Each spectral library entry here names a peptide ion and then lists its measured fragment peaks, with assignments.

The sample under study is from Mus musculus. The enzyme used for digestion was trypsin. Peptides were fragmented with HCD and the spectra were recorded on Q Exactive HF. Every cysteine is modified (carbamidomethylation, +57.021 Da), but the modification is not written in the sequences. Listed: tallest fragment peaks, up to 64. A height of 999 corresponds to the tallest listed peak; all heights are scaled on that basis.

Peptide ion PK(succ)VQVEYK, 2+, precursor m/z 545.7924
102.06 223 immonium E
110.07 230
115.09 236
120.08 70
129.10 999 y1-H2O
130.09 499 y1-NH3
136.08 964 immonium Y
141.10 62
147.11 764 y1
159.11 318
166.06 53
175.12 132
183.11 54
184.10 559
187.11 45
201.12 77 internal VE-CO
211.11 43 internal VE-H2O
216.37 267
226.15 99
228.13 157 internal VQ
229.12 51 internal VE
232.14 210
237.12 87
247.11 43
251.15 47
255.14 108
257.11 52
265.12 182
268.11 55
277.15 55 b4++
280.16 68
285.13 159
292.16 111 y2-H2O
298.18 260 a2
300.19 43 internal K(succ)V-CO
308.16 82 b2-H2O
310.18 864 y2
325.22 57
326.17 631 b2
328.19 56 internal K(succ)V
347.17 50
357.18 85 internal QVE
397.24 78 a3
421.21 151 y3-H2O
425.24 353 b3
439.22 120 y3
442.27 63
452.71 82
456.25 148 internal K(succ)VQ
472.24 54
495.79 173
538.28 122 y4
553.30 302 b4
649.32 64 y5-NH3
652.37 192 b5
666.34 118 y5
693.34 92
741.35 42
765.41 321 y6
781.41 147 b6
806.42 146
893.51 54
904.41 99
993.53 88
Confidence: 90%

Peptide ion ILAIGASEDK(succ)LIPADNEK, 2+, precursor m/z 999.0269
101.07 18
110.07 32
120.08 52
129.10 57 y1-H2O
130.09 16 y1-NH3
136.08 39
147.11 33 y1
157.13 62 internal LA-CO
168.10 19
175.12 28
184.10 64
185.13 35 internal LA
199.18 160 a2
227.18 338 b2
242.15 55 internal AIG
253.19 22
258.15 15 y2-H2O
284.12 24 internal PAD
284.20 16
285.19 17
298.21 341 b3
303.18 34
313.19 64 internal AIGA
319.14 17
327.24 19
344.15 15 internal DK(succ)
355.23 58 internal LAIG
373.17 18 y3-NH3
383.30 35 a4
390.20 79 y3
398.17 42 internal PADN
398.28 27
411.30 17 b4
426.27 79
457.23 26 internal DK(succ)L
499.21 16
505.23 62 y4
510.19 15
527.21 81 internal PADNE
545.22 26
560.22 17
571.32 16
576.26 29 y5
586.26 15
655.30 59 y6-H2O
656.29 72 y6-NH3
670.27 17
673.32 999 y6
768.39 18 y7-H2O
783.36 32
786.40 119 y7
801.36 32
896.44 25
899.48 37 y8
914.45 30
941.48 32
985.49 25
1027.54 15
1098.58 26 b10
1127.60 22 y9
1242.63 19 y10
1458.71 18 y12
1586.76 22 y14
1587.73 17
Confidence: 90%